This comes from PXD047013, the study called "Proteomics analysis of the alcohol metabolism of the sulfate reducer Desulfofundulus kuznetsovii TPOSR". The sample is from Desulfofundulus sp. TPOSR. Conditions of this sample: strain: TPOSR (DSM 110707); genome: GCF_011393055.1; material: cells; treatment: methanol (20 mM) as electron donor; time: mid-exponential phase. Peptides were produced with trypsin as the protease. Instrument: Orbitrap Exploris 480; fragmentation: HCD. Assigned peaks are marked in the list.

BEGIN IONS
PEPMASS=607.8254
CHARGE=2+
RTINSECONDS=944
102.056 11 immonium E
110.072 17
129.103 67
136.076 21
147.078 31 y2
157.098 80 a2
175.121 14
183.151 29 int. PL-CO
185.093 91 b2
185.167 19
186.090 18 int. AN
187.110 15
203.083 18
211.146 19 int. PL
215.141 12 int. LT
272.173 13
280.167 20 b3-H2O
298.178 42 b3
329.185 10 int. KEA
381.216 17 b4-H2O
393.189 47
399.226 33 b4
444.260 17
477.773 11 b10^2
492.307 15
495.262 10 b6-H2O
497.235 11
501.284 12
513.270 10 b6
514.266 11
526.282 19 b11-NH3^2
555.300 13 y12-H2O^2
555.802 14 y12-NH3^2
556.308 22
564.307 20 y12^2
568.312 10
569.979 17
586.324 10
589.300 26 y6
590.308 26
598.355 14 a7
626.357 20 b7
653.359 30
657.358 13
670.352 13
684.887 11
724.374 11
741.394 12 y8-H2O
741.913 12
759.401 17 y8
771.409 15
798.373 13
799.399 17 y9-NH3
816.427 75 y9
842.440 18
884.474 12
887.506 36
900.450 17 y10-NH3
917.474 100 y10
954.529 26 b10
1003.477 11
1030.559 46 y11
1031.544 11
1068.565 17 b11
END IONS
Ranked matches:
1) SPLTGGIKEANAG [very high, 99%]
Modified residues: none